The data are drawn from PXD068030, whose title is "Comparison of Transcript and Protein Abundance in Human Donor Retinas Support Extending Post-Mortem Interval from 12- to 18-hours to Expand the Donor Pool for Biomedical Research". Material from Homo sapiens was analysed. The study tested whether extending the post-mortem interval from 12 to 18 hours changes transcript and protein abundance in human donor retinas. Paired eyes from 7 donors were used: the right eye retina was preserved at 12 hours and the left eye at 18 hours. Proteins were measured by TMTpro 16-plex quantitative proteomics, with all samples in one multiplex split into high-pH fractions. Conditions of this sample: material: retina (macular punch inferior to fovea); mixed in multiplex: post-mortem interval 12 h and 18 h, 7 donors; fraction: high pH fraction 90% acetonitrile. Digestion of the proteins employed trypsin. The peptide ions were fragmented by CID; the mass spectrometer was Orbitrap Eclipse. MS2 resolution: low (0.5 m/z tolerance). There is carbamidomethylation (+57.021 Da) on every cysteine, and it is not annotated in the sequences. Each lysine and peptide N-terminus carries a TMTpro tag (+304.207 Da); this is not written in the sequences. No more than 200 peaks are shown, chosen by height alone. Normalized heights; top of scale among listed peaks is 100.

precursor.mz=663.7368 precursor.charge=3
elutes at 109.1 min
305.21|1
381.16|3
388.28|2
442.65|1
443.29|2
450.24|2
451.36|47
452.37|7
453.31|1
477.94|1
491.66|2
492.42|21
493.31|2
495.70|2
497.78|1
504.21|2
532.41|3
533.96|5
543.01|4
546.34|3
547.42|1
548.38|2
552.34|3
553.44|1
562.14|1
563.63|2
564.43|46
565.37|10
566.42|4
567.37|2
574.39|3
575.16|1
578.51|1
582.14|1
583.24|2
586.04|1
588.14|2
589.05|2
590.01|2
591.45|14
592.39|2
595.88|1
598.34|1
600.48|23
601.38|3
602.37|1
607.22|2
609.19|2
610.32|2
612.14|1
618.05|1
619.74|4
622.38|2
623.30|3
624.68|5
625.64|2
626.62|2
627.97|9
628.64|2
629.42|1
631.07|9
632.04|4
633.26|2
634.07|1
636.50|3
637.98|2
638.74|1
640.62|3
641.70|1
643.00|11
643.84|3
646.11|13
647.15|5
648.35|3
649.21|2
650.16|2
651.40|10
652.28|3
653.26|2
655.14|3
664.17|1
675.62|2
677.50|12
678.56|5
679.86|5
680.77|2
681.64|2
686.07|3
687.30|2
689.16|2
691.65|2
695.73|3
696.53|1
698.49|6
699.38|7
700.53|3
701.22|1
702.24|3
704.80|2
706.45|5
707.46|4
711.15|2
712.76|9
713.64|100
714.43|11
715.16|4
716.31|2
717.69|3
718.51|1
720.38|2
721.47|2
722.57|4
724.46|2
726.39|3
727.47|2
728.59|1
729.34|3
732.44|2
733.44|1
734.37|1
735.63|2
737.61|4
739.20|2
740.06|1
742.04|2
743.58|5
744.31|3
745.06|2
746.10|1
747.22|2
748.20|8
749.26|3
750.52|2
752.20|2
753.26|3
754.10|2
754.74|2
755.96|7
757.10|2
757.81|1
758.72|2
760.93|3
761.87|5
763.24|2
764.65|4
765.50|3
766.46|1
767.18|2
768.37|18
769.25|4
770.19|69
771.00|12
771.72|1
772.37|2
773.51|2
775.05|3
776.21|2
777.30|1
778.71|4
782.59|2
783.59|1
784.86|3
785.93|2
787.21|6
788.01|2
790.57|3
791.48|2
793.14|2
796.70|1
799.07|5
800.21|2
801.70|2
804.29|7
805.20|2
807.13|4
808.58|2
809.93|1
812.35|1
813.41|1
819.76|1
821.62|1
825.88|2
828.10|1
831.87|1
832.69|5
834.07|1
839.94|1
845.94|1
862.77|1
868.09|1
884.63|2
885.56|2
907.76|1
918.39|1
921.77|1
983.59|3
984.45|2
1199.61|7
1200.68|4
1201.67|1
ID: FVFDAVTDIIIK (confident, 99%)
Mods: only the fixed ones | Theoretical neutral mass: 1988.1843 Da | Error: +2.1 ppm | Intensity explained: 42% | Residues the ladder does not order: F1-F3, D4-V6, T7-D8
Fragment ions: 451.36: y1, 492.42: b6(2+), 564.43: y2, 565.37: y2 13C, 591.45: b8-H2O(2+), 600.48: b8(2+), 677.50: y3, 678.56: y3 13C, 698.49: b3, 713.64: b10(2+), 770.19: b11(2+), 790.57: y4, 983.59: b6, 984.45: b6 13C, 1199.61: b8, 1200.68: b8 13C